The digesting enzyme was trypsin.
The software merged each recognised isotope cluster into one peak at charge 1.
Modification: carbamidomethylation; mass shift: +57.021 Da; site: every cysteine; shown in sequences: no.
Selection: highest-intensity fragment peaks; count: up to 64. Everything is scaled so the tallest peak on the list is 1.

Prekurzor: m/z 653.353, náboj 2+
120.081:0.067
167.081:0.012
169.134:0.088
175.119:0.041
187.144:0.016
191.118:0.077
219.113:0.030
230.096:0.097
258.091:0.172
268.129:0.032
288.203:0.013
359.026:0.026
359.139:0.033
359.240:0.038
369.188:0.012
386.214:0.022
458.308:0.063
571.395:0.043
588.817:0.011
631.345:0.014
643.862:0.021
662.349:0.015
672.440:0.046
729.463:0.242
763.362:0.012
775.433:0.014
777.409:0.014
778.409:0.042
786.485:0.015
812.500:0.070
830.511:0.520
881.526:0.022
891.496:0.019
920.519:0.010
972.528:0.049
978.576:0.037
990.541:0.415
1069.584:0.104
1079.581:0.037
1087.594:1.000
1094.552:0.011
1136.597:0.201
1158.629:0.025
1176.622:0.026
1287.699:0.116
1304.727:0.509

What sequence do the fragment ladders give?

The 2+ precursor at m/z 653.353 corresponds to a neutral mass of 1304.691 Da.

Start at 19.018 (water plus a proton) and follow the y series from the C-terminus:
y1 175.119: +156.101 = R
y2 288.203: +113.084 = L/I
y3 359.240: +71.037 = A
y4 458.308: +99.068 = V
y5 571.395: +113.087 = L/I
y6 672.440: +101.045 = T
y7 729.463: +57.023 = G
y8 830.511: +101.048 = T
y9 990.541: +160.030 = C(+57.02)
y10 1087.594: +97.053 = P
y11 1158.629: +71.035 = A
How far from the last y ion to MH+? 147.07 = F

Calculated mass 1304.691 Da; matched peptide FAPCTGTIVALR. These steps cannot tell L from I.

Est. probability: 99%
Identified fragments: 175.119 y1 +R; 288.203 y2 +L; 359.240 y3 +A; 458.308 y4 +V; 571.395 y5 +I; 672.440 y6 +T; 729.463 y7 +G; 830.511 y8 +T; 990.541 y9 +C; 1087.594 y10 +P; 1158.629 y11 +A; 219.113 b2 +FA; 812.500 y8-H2O; 972.528 y9-H2O; 1069.584 y10-H2O; 191.118 a2; 230.096 int PC-CO; 258.091 int PC; 359.139 int PCT; 120.081 imm(F)